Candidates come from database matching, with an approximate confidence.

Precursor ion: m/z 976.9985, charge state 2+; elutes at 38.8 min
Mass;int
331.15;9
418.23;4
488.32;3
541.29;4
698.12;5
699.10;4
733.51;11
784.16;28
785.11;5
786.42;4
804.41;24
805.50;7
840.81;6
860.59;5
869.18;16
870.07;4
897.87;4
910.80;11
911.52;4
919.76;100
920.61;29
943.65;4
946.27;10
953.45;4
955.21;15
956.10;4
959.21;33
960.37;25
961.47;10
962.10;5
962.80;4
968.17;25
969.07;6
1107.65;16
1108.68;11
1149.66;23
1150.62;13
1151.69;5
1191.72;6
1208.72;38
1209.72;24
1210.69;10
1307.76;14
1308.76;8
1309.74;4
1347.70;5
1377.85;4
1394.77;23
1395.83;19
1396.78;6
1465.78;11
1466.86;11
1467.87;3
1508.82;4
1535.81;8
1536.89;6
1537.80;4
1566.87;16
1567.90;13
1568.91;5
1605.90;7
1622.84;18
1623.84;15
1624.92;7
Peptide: DTGITASVTFRPTSTSPSK
Conf.: firm, 99%
PTMs: none
Calculated monoisotopic mass: 1951.9851 Da
Cleavages seen: 12 of 18
Residues the ladder does not order: G3-I4, F10-R11, P12-T13, S14-T15, P17-K19
Peak assignments:
y18++: 919.76
y11: 1208.72
y15++: 784.16
precursor-H2O++: 968.17
y8: 804.41
y11 M+1: 1209.72
b11: 1149.66
y13: 1394.77
y13 M+1: 1395.83
b16: 1622.84
y17++: 869.18
y10: 1107.65
y15: 1566.87
b16 M+1: 1623.84
y12: 1307.76
y15 M+1: 1567.90
b11 M+1: 1150.62
y14 M+1: 1466.86
y10 M+1: 1108.68
y14: 1465.78
y14++: 733.51
y3: 331.15
y12 M+1: 1308.76
b15: 1535.81
y8 M+1: 805.50
b16-NH3: 1605.90
y11-NH3: 1191.72
b15 M+1: 1536.89
b13: 1347.70
y13++: 698.12
y8-H2O: 786.42
y9-NH3: 943.65
y13-NH3: 1377.85
y4: 418.23
b6-H2O: 541.29
b5: 488.32

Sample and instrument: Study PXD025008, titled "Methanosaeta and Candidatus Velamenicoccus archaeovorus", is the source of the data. The sample: run type: fraction series; organism: Methanosaeta and Candidatus Velamenicoccus archaeovorus (enrichment culture); material: cells; medium: methanogenic medium with limonene as carbon source; fraction: gel slice 10. The enzyme used for digestion was trypsin. Mass spectrometer LTQ Orbitrap Velos, fragmentation CID. Fragments were measured at unit resolution, so match them within 0.5 m/z.